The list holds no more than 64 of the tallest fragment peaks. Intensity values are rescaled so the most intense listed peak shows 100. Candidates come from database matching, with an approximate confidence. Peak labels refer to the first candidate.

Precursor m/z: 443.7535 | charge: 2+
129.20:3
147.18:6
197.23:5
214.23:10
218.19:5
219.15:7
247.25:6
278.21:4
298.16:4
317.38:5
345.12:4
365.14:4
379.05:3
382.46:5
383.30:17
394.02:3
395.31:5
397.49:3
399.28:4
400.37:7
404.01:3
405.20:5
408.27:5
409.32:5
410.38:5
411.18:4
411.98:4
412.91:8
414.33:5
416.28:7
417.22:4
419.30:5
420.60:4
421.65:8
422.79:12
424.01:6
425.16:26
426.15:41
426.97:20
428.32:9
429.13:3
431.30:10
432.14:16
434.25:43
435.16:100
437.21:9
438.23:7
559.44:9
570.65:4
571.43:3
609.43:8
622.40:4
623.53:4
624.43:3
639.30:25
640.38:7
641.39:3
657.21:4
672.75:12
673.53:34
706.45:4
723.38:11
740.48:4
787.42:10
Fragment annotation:
147.18  y1+
317.38  y3+
559.44  y5+
673.53  y6+
787.42  y7+
214.23  b2+
740.48  b7+
129.20  y1-H2O+
428.32  y4-H2O+
197.23  b2-NH3+
723.38  b7-NH3+
435.16  prec-H2O++
429.13  y4-H2O+ M+1
Top candidate: VNNLEAVK, fairly confident, 95%
Modified residues: none
Elemental formula: C38H67N11O13
Calculated mass: 885.4920 Da
Backbone bonds with an ion: 5 of 7
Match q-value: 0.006

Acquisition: Species listed for the study: Bathymodiolus thermophilus and Bathymodiolus azoricus. Sample details: material: gill tissue. Digested with trypsin. MS2 resolution: low (0.5 m/z tolerance).